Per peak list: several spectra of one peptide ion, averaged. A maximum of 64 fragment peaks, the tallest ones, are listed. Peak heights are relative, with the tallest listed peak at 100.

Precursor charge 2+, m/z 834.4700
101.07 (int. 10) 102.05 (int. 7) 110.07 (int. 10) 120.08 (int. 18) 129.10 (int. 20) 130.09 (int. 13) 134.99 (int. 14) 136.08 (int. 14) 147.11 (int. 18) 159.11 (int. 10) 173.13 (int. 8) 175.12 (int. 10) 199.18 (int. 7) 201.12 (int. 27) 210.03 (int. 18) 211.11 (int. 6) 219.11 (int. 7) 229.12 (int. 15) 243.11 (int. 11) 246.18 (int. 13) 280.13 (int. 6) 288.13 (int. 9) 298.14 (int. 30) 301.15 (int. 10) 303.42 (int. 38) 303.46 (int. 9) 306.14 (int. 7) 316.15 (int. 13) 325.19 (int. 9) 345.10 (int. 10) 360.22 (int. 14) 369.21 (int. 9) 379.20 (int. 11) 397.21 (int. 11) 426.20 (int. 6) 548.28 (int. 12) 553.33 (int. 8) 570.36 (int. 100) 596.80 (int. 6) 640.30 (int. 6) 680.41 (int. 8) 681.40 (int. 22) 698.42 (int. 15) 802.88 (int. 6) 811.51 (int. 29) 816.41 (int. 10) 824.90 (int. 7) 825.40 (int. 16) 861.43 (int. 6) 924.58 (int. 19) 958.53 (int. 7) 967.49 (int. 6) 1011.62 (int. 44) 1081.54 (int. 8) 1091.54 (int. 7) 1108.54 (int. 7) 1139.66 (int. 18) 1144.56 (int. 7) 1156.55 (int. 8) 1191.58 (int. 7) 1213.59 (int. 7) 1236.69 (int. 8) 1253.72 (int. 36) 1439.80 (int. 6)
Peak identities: 101.07 -> immonium Q, 102.05 -> a1, 129.10 -> y1-H2O, 130.09 -> y1-NH3, 147.11 -> y1, 201.12 -> a2, 211.11 -> b2-H2O, 229.12 -> b2, 243.11 -> internal NQ, 246.18 -> y2, 298.14 -> b3-H2O, 301.15 -> internal SVN, 316.15 -> b3, 325.19 -> internal PLN, 360.22 -> y3, 397.21 -> b4-H2O, 553.33 -> y5-NH3, 570.36 -> y5, 681.40 -> y6-NH3, 698.42 -> y6, 811.51 -> y7, 924.58 -> y8, 1011.62 -> y9, 1081.54 -> b10-NH3, 1139.66 -> y10, 1236.69 -> y11-NH3, 1253.72 -> y11, 1439.80 -> y13
Leading candidate: EVSVNQSLLQPLNVK
Probability: 99%
Close rivals: none
Elemental formula: C73H126N20O24; Share of listed intensity explained: 60%; Bond coverage: 12 of 14

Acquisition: The sample material stems from Escherichia coli. Method used for fragmentation: HCD.